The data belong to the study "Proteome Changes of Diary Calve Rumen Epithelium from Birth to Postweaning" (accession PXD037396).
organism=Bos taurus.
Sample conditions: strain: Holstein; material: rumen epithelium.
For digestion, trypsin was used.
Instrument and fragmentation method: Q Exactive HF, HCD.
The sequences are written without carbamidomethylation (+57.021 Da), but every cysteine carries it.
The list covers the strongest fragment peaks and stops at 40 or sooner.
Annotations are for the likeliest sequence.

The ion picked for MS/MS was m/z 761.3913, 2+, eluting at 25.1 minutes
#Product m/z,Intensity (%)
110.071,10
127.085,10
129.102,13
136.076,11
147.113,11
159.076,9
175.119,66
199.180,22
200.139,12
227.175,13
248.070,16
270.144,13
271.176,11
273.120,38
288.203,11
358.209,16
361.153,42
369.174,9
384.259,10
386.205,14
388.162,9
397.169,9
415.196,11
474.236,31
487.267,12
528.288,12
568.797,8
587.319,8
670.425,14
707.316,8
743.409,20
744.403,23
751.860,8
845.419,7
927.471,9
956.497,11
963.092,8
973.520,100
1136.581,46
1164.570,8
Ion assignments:
ion	m/z
y1	147.113
y8	973.520
y8(2+)	487.267
y9	1136.581
y9(2+)	568.797
b2	159.076
b3	273.120
b4	386.205
y1-18	129.102
y6-18	744.403
y8-17	956.497
b4-17	369.174
a4	358.209
imm. Y	136.076
Suggested sequence: SANIYPNFRPNTK, probable
Mods: none; Elemental formula: C68H104N20O20; Calculated mass: 1520.7736 Da; Explained intensity: 45%; Bonds covered: 5 of 12; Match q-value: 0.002; Neutral mass: 1520.768 Da